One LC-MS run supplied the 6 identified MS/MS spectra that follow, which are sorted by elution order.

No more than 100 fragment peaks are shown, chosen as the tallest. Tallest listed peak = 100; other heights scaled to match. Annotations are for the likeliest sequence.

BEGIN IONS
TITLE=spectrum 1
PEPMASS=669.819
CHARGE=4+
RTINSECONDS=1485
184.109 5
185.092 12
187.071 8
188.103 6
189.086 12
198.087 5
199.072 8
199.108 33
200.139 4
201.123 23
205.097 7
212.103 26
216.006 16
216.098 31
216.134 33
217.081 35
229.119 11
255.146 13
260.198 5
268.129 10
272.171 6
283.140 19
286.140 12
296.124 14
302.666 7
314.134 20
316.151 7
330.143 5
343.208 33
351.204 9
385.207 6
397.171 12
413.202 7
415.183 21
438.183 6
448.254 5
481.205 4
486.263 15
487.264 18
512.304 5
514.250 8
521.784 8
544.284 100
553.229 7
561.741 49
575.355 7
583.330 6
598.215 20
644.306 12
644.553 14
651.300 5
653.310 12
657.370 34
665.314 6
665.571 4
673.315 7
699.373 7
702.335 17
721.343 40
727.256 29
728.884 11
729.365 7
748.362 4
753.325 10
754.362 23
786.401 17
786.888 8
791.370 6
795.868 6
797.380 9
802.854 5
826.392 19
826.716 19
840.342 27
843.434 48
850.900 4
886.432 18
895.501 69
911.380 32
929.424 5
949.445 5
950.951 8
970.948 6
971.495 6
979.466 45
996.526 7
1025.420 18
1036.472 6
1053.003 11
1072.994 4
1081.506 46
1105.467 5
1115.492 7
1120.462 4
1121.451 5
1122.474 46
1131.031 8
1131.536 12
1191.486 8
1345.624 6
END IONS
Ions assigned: 272.171 = y2, 487.264 = y5, 544.284 = y6, 657.370 = y7, 786.401 = y8, 843.434 = y9, 486.263 = y10++, 521.784 = y11++, 728.884 = y14++, 850.900 = y16++, 886.432 = y17++, 950.951 = y18++, 979.466 = y19++, 653.310 = y19+++, 1053.003 = y20++, 702.335 = y20+++, 1081.506 = y21++, 721.343 = y21+++, 1131.031 = y22++, 754.362 = y22+++, 797.380 = y23+++, 826.392 = y24+++, 644.306 = y25++++, 199.108 = b2, 286.140 = b3, 415.183 = b4, 514.250 = b5, 255.146 = y2-NH3, 970.948 = y19-NH3++, 1072.994 = y21-NH3++, 268.129 = b3-H2O, 397.171 = b4-H2O, 665.314 = precursor-NH3++++, 185.092 = int PS, 187.071 = int GE, 189.086 = int SE-CO, 198.087 = int GGT-H2O, 199.072 = int SE-H2O, 200.139 = int AK, 201.123 = int EV-CO, 205.097 = int GF, 216.098 = int GGT, 217.081 = int SE, 229.119 = int EV, 296.124 = int PSE-H2O, 314.134 = int PSE, 316.151 = int SEV, 413.202 = int PSEV, 644.553 = y25++++ M+1, 1131.536 = y22++ M+1
Candidates: {"TPSEVGFGEAEDREEAKGEIGGGTPR as its M+1 isotope": "99%"}

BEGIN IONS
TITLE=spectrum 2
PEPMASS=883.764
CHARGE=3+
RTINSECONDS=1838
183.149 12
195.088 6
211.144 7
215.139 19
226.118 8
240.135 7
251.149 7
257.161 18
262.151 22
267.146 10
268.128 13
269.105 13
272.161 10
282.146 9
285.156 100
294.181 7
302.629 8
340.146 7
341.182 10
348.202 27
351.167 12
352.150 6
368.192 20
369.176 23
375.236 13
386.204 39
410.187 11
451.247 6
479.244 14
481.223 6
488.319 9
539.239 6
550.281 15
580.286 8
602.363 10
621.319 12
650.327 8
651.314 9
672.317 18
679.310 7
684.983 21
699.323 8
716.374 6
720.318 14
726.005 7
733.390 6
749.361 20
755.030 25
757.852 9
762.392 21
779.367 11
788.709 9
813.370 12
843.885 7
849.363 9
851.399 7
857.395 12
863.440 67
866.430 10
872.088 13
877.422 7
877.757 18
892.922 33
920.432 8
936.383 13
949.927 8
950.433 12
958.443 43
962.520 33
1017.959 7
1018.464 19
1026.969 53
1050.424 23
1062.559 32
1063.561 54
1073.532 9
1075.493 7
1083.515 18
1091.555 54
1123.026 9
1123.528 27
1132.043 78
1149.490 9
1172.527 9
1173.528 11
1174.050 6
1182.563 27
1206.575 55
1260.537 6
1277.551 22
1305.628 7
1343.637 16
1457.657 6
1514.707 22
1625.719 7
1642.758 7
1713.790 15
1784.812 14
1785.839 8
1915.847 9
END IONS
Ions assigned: 262.151 = y2, 375.236 = y3, 488.319 = y4, 602.363 = y5, 762.392 = y6, 863.440 = y7, 962.520 = y8, 1091.555 = y9, 1206.575 = y10, 1343.637 = y11, 672.317 = y11++, 1457.657 = y12, 1514.707 = y13, 757.852 = y13++, 1642.758 = y14, 1713.790 = y15, 857.395 = y15++, 1784.812 = y16, 892.922 = y16++, 1915.847 = y17, 958.443 = y17++, 1026.969 = y18++, 1083.515 = y19++, 1132.043 = y20++, 1182.563 = y21++, 788.709 = y21+++, 285.156 = b3, 386.204 = b4, 733.390 = b7, 1305.628 = b13, 779.367 = b15++, 843.885 = b16++, 1785.839 = b17, 1073.532 = y9-H2O, 1625.719 = y14-NH3, 813.370 = y14-NH3++, 949.927 = y17-NH3++, 1017.959 = y18-H2O++, 1018.464 = y18-NH3++, 1123.026 = y20-H2O++, 1123.528 = y20-NH3++, 1174.050 = y21-NH3++, 267.146 = b3-H2O, 268.128 = b3-NH3, 368.192 = b4-H2O, 369.176 = b4-NH3, 716.374 = b7-NH3, 257.161 = a3, 877.422 = precursor-H2O+++, 877.757 = precursor-NH3+++, 183.149 = int PL-CO, 211.144 = int PL, 215.139 = int LT, 251.149 = int LH, 269.105 = int HM, 272.161 = int GLT, 340.146 = int HMA, 348.202 = int PLH, 479.244 = int PLHM, 550.281 = int PLHMA, 621.319 = int PLHMAA, 950.433 = y17-NH3++ M+1
Candidates: {"NGLTPLHMAAQGNHDEVTC(+57.02)NLISR as its M+1 isotope": "99%"}

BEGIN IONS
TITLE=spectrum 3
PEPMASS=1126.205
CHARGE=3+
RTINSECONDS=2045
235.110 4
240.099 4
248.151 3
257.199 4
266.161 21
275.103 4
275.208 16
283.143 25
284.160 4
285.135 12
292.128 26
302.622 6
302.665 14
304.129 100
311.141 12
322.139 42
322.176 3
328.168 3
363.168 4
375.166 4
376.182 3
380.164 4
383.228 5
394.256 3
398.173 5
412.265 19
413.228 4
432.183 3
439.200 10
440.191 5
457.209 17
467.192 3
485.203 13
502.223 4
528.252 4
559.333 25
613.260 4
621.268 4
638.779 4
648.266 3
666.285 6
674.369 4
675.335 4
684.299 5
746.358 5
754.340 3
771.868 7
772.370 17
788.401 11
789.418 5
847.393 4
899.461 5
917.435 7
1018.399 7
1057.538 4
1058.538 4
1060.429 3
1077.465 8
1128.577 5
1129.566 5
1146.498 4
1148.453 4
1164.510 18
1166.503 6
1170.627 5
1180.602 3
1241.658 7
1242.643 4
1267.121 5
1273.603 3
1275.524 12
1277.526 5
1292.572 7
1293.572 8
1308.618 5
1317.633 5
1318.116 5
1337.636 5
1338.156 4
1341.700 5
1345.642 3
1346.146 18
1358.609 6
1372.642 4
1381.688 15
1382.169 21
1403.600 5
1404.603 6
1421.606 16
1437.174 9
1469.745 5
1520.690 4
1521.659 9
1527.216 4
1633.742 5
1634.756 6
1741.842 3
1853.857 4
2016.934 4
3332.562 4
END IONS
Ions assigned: 275.208 = y2, 412.265 = y3, 559.333 = y4, 674.369 = y5, 788.401 = y6, 917.435 = y7, 1077.465 = y8, 1164.510 = y9, 1292.572 = y10, 1421.606 = y11, 1520.690 = y12, 1633.742 = y13, 1345.642 = y23++, 322.139 = b3, 485.203 = b4, 613.260 = b5, 684.299 = b6, 1358.609 = b12, 257.199 = y2-H2O, 394.256 = y3-H2O, 1146.498 = y9-H2O, 1275.524 = y10-NH3, 1403.600 = y11-H2O, 1308.618 = y22-NH3++, 1372.642 = y24-NH3++, 1634.756 = y28-H2O++, 304.129 = b3-H2O, 467.192 = b4-H2O, 666.285 = b6-H2O, 457.209 = a4, 266.161 = int HK, 283.143 = int FY-CO, 284.160 = int PSV, 285.135 = int FH, 292.128 = int YQ, 311.141 = int FY, 363.168 = int YQA, 383.228 = int PSVV, 413.228 = int FHK, 439.200 = int FYQ, 528.252 = int DFHK, 1293.572 = y10 M+1, 1346.146 = y23++ M+1, 1404.603 = y11-H2O M+1
Candidates: {"SSFYQAGTSSWRPSVVLVEQSC(+57.02)ENDFHKK as its M+3 isotope": "95%"}

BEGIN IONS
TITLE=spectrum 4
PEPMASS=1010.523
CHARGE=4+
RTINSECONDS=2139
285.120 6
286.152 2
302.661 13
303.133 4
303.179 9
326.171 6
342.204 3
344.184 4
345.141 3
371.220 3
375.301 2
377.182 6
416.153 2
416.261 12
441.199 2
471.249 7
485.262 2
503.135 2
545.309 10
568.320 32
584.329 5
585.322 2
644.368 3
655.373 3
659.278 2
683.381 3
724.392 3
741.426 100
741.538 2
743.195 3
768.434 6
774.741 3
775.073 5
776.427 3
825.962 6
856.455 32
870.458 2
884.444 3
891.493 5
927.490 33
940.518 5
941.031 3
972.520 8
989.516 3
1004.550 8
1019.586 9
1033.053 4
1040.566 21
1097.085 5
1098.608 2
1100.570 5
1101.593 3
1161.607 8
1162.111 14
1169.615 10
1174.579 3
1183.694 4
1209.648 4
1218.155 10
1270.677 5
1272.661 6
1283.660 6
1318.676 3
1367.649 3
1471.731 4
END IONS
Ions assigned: 303.179 = y2, 416.261 = y3, 545.309 = y4, 644.368 = y5, 741.426 = y6, 371.220 = y6++, 856.455 = y7, 927.490 = y8, 1040.566 = y9, 1169.615 = y10, 585.322 = y10++, 1270.677 = y11, 1471.731 = y13, 342.204 = b3, 471.249 = b4, 584.329 = b5, 891.493 = b8, 1019.586 = b9, 776.427 = b14++, 825.962 = b15++, 940.518 = b17++, 1004.550 = b18++, 1033.053 = b19++, 1097.085 = b20++, 1161.607 = b21++, 774.741 = b21+++, 1218.155 = b22++, 1283.660 = b23++, 286.152 = y2-NH3, 724.392 = y6-NH3, 1367.649 = y24-NH3++, 1209.648 = b22-NH3++, 1318.676 = b24-NH3++, 326.171 = int PVE, 344.184 = int TEL, 345.141 = int NTE, 441.199 = int DPVE, 775.073 = b21+++ M+1, 1162.111 = b21++ M+1
Candidates: {"LEVEIVAHKPAVHQVTQQGQELMSNTELADPVEIQR as its M+2 isotope": "95%", "LEVEIVAHKPAVHQVTQQGQELMSN(+0.98)TELADPVEIQR as its M+1 isotope": "5%"}
The 1 Da shift has two readings: isotope or deamidation.

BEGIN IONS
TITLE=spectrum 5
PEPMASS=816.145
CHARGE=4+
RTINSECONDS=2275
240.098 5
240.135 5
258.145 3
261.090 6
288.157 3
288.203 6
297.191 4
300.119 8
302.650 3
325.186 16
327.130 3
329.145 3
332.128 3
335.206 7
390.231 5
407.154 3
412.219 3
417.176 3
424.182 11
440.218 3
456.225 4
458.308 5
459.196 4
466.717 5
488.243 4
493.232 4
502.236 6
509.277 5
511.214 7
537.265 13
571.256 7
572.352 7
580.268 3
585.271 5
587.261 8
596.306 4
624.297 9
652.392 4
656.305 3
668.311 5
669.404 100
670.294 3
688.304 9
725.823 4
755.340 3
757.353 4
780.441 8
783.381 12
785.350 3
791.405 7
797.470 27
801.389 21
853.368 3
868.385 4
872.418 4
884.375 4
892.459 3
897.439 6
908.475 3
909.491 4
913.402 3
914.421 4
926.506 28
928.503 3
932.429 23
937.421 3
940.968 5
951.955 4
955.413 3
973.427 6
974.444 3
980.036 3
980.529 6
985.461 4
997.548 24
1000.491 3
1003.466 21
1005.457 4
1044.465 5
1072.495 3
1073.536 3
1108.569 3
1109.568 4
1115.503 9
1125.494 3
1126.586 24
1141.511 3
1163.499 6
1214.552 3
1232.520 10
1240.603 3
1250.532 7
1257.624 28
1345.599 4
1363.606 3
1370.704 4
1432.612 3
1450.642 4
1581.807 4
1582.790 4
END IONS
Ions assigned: 288.203 = y2, 458.308 = y4, 572.352 = y5, 669.404 = y6, 335.206 = y6++, 797.470 = y7, 926.506 = y8, 997.548 = y9, 1126.586 = y10, 1257.624 = y11, 1370.704 = y12, 1581.807 = y14, 791.405 = y14++, 459.196 = b4, 587.261 = b5, 688.304 = b6, 801.389 = b7, 932.429 = b8, 466.717 = b8++, 1003.466 = b9, 502.236 = b9++, 1163.499 = b10, 1250.532 = b11, 1363.606 = b12, 1450.642 = b13, 725.823 = b13++, 780.441 = y7-NH3, 1108.569 = y10-H2O, 1109.568 = y10-NH3, 1240.603 = y11-NH3, 670.294 = b6-H2O, 783.381 = b7-H2O, 914.421 = b8-H2O, 985.461 = b9-H2O, 493.232 = b9-H2O++, 1232.520 = b11-H2O, 1345.599 = b12-H2O, 261.090 = int ME, 288.157 = int SIS, 325.186 = int PNI, 327.130 = int DPN, 329.145 = int AEQ, 332.128 = int MEA, 456.225 = int PNIM, 585.271 = int PNIME, 656.305 = int PNIMEA
Candidates: {"SYAHQTLMAC(+57.02)SISP(+15.99)DPNIMEAEQPNGLIR as its M+2 isotope": "85%", "SYAHQTLMAC(+57.02)SISPDPNIM(+15.99)EAEQPNGLIR as its M+2 isotope": "5%"}
The site of the modification is ambiguous.

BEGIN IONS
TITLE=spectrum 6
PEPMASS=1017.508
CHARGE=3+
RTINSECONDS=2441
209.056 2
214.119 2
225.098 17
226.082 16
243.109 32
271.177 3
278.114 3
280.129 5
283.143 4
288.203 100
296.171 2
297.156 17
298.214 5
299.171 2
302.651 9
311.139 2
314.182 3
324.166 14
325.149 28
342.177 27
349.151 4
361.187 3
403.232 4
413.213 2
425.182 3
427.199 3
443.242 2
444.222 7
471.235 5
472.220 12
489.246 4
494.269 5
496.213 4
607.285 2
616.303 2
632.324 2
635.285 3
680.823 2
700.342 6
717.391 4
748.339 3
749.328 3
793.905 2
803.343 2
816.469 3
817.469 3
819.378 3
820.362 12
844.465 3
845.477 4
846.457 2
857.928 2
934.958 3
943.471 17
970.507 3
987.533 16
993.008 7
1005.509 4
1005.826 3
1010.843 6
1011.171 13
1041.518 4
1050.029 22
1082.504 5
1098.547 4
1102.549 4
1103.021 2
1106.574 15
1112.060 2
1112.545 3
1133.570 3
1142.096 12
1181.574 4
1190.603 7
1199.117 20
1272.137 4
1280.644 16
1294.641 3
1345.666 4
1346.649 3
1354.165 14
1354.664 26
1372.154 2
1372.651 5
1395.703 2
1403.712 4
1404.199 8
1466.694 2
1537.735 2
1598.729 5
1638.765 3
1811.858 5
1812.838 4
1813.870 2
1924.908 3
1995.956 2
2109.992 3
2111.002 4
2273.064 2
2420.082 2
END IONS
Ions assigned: 288.203 = y2, 403.232 = y3, 717.391 = y6, 987.533 = y8, 494.269 = y8++, 1102.549 = y9, 616.303 = y10++, 680.823 = y11++, 793.905 = y13++, 857.928 = y14++, 943.471 = y16++, 993.008 = y17++, 1050.029 = y18++, 1106.574 = y19++, 1142.096 = y20++, 1199.117 = y21++, 1280.644 = y22++, 1354.165 = y23++, 1403.712 = y24++, 243.109 = b2, 342.177 = b3, 489.246 = b4, 271.177 = y2-NH3, 970.507 = y8-NH3, 934.958 = y16-NH3++, 1041.518 = y18-NH3++, 1133.570 = y20-NH3++, 1190.603 = y21-NH3++, 1272.137 = y22-NH3++, 1345.666 = y23-NH3++, 225.098 = b2-H2O, 226.082 = b2-NH3, 324.166 = b3-H2O, 325.149 = b3-NH3, 471.235 = b4-H2O, 472.220 = b4-NH3, 635.285 = b5-NH3, 748.339 = b6-H2O, 749.328 = b6-NH3, 819.378 = b7-H2O, 820.362 = b7-NH3, 1372.154 = b24-H2O++, 1372.651 = b24-NH3++, 314.182 = a3, 1010.843 = precursor-H2O+++, 1011.171 = precursor-NH3+++, 214.119 = int NV, 278.114 = int YN, 283.143 = int FY-CO, 299.171 = int NAI, 311.139 = int FY, 349.151 = int YNA, 361.187 = int NVF, 413.213 = int NAIN, 425.182 = int FYN, 1354.664 = y23++ M+1
Candidates: {"QNVFYNAINVGNQLIEEDNRGKEDIR as its M+2 isotope": "99%"}

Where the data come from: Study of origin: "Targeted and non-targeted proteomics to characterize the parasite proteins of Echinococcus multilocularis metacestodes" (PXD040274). Species: Echinococcus multilocularis. The sample: material: metacestode vesicle tissue; method: nanoLC C18, Q Exactive, data-dependent label-free. Digestion of the proteins employed trypsin. The spectra were recorded with HCD fragmentation.